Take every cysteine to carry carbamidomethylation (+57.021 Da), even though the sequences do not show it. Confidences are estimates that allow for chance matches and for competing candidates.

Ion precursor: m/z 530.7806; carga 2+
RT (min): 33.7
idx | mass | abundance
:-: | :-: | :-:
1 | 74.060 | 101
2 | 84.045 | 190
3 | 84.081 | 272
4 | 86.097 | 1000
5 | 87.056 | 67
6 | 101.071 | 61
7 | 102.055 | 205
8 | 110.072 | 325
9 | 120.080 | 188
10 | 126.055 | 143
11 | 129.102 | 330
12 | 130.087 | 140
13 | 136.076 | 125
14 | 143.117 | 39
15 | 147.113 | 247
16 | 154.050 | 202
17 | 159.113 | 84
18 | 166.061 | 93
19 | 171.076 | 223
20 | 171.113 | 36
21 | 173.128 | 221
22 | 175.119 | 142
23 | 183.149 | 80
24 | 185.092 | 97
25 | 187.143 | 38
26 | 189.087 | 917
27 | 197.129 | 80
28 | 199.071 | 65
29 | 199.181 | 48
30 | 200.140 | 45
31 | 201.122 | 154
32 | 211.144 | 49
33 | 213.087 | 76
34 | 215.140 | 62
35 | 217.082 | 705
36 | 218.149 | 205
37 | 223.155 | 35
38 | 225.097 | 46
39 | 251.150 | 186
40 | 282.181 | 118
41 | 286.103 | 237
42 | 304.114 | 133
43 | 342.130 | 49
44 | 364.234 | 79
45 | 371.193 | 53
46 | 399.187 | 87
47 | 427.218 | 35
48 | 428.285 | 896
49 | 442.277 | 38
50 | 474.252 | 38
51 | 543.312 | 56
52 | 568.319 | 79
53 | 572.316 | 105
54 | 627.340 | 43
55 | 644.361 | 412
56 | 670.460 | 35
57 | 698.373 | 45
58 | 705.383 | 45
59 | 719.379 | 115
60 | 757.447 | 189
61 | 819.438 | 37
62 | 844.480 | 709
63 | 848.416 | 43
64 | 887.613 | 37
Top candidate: SESLTDPLAK
Estimated confidence: high
Close rivals: -
Mods: none | Molecular formula: C45H77N11O18 | Monoisotopic mass: 1059.5448 Da | Precursor error: +1.7 ppm | Explained intensity: 72% | Source protein: Probable lysosomal cobalamin transporter (SMACR_04997, A0A8S9A7R9) | Residues: 487-496 | Cleavage: one end was not made by the enzyme | Residues whose order the peaks leave open: S1-E2, P7-L8
Explained peaks:
74.060 T immonium
84.045 E-H2O immonium
84.081 K-NH3 immonium
86.097 L/I immonium
102.055 E immonium
129.102 y1-H2O
130.087 y1-NH3
147.113 y1
183.149 internal-PL-CO
185.092 internal-DP-CO
187.143 internal-LT-CO
189.087 a2
197.129 internal-LT-H2O
199.071 b2-H2O
200.140 y2-H2O
201.122 y2-NH3
211.144 internal-PL
213.087 internal-DP
215.140 internal-LT
217.082 b2
218.149 y2
282.181 internal-PLA
286.103 b3-H2O
304.114 b3
399.187 b4-H2O
427.218 internal-LTDP
428.285 y4
543.312 y5
627.340 y6-NH3
644.361 y6
757.447 y7
844.480 y8

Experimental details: The sample was obtained from Sordaria macrospora. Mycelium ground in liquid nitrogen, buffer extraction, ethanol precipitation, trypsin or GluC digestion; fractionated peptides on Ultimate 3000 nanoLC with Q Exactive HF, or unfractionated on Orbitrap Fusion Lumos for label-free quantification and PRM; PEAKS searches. Sample conditions: strain: R19027 (wild type); genotype: wild type; genome: PRJNA391581; material: mycelium; time: 7 days; medium: BMM liquid medium; method: trypsin digestion, pH 8. The digestion used trypsin.